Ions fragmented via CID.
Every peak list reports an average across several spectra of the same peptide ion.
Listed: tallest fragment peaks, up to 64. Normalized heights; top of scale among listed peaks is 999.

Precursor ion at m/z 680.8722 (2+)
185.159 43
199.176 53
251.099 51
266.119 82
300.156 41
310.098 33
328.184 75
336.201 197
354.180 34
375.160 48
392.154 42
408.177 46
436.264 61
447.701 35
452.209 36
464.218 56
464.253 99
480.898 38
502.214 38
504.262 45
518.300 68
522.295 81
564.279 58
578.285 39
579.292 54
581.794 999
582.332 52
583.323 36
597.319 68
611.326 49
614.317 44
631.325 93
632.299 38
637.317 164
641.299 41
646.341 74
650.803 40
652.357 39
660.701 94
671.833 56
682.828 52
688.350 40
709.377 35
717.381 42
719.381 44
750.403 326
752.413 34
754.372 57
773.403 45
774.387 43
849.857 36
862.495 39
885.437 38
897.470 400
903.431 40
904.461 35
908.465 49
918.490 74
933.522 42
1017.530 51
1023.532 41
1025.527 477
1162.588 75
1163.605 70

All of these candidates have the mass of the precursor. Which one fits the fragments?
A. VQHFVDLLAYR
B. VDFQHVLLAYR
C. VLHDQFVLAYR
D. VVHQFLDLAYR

Which one? D, VVHQFLDLAYR. The b and y ions that match come to 5 for A, 4 for B, 3 for C and 12 for D.

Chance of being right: 99%
Annotation: 522.295 y4, 637.317 y5, 750.403 y6, 897.470 y7, 1025.527 y8, 1162.588 y9, 581.794 y9^2, 631.325 y10^2, 336.201 b3, 464.253 b4, 611.326 b5, 1023.532 b9, 504.262 y8-H2O^2, 436.264 a4, 583.323 a5, 266.119 internal-HQ, 300.156 internal-DLA, 1163.605 y9 isotope